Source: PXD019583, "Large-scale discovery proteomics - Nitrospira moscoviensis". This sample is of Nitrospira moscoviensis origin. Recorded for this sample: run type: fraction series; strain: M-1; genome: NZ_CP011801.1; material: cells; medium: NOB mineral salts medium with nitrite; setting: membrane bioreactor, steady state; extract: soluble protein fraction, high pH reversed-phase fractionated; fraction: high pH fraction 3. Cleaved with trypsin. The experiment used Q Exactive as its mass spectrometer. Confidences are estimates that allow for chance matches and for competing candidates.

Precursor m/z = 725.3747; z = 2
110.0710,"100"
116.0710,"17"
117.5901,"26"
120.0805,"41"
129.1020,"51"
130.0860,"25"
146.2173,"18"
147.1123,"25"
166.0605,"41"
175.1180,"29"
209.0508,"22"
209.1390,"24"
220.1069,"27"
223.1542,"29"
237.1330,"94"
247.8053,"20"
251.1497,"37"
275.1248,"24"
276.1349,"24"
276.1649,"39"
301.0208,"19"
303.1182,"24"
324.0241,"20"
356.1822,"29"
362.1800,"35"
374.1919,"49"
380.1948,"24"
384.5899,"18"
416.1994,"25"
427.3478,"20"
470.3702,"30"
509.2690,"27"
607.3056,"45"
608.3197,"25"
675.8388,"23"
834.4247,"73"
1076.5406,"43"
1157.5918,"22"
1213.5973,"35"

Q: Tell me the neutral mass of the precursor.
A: Mass (neutral) 1448.735 Da, computed as (m/z − 1.00728) × 2.

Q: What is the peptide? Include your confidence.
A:
1. VHHLEPEVGGTFK - firm

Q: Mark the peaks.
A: 110.0710 imm(H) | 237.1330 b2 | 834.4247 y8 | 129.1020 y1-H2O | 374.1919 b3 | 607.3056 y11²⁺ | 1076.5406 y10 | 120.0805 imm(F) | 251.1497 internal-HL | 1213.5973 y11 | 356.1822 b3-H2O | 223.1542 internal-HL-CO | 509.2690 y5 | 130.0860 y1-NH3 | 147.1123 y1 | 209.1390 a2 | 275.1248 internal-HH | 675.8388 y12²⁺

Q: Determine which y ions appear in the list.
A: y1, y5, y8, y10, y11 and y12.

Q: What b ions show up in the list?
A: b2 and b3.

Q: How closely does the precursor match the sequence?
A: theoretical_mz=725.3779; error=-4.4 ppm.

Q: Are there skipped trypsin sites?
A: No missed cleavages.